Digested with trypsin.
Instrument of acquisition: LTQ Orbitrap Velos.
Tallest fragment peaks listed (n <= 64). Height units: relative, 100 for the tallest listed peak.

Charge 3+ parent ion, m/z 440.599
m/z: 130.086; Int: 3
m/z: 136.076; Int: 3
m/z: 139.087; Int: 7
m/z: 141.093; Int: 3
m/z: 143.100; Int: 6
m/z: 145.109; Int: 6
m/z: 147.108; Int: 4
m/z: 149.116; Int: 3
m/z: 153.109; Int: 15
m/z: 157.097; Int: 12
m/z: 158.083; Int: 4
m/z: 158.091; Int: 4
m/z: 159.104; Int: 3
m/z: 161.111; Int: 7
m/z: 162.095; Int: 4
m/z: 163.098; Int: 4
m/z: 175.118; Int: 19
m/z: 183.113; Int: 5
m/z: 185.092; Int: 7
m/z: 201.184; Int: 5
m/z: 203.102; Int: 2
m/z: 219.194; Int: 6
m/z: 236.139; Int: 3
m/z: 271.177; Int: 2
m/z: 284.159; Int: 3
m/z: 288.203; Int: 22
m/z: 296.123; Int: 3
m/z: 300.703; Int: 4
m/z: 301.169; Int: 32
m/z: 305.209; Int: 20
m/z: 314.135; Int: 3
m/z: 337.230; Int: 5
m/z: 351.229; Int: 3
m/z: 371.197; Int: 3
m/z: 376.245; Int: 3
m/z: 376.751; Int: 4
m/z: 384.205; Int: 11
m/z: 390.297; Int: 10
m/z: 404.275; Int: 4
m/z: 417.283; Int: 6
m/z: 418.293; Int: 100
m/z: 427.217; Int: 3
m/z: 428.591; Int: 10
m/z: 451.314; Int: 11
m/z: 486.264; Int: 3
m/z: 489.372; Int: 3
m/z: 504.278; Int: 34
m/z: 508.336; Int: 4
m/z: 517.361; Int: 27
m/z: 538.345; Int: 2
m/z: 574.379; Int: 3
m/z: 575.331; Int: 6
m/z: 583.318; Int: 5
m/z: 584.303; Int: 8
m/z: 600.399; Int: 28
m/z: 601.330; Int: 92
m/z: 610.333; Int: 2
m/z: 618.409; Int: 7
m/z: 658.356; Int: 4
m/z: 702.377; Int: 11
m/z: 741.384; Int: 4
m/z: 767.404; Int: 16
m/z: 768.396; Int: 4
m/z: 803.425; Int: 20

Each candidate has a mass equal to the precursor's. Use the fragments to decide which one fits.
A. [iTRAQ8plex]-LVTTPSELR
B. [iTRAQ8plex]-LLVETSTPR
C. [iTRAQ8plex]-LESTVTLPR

Selected: A, [iTRAQ8plex]-LVTTPSELR.

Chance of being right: 99%
Explained peaks:
175.118,y1
288.203,y2
504.278,y4
601.330,y5
301.169,y5^2
702.377,y6
803.425,y7
418.293,b1
517.361,b2
618.409,b3
158.091,y1-NH3
271.177,y2-NH3
486.264,y4-H2O
583.318,y5-H2O
584.303,y5-NH3
600.399,b3-H2O
390.297,a1
489.372,a2
157.097,int(PS-CO)
185.092,int(PS)
203.102,int(TT)
296.123,int(PSE-H2O)
314.135,int(PSE)
427.217,int(PSEL)